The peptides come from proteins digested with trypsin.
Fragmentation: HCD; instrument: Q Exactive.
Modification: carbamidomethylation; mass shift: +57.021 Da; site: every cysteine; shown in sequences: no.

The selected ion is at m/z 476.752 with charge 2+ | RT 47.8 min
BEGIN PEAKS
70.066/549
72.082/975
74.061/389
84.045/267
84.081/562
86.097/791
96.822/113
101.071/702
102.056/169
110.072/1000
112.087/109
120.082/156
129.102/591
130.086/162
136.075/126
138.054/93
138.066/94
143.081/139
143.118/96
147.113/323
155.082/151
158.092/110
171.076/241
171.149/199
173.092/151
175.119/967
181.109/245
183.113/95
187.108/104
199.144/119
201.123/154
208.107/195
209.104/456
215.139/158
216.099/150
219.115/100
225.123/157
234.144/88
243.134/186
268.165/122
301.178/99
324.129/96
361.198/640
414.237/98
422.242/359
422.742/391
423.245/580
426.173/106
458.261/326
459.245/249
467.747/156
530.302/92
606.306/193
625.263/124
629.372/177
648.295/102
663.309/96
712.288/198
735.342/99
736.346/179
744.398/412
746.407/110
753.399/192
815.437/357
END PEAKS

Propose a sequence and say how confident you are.
HADVNLQR (high, 99%)

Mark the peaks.
imm(V) at 72.082, imm(Q-NH3) at 84.045, imm(L/I) at 86.097, imm(Q) at 101.071, imm(H) at 110.072, imm(R-NH3) at 112.087, y1-NH3 at 158.092, y1 at 175.119, a2 at 181.109, b2 at 209.104, b3 at 324.129, precursor-H2O 2+ at 467.747, y4 at 530.302, y5 at 629.372, y6 at 744.398, y7 at 815.437

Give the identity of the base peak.
Peak m/z 110.072 -> imm(H): the immonium ion of histidine.

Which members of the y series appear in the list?
y1, y4, y5, y6 and y7.

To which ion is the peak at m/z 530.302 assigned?
The peak at m/z 530.302 is the ion y4, which here means the last 4 residues (NLQR), charge 1+.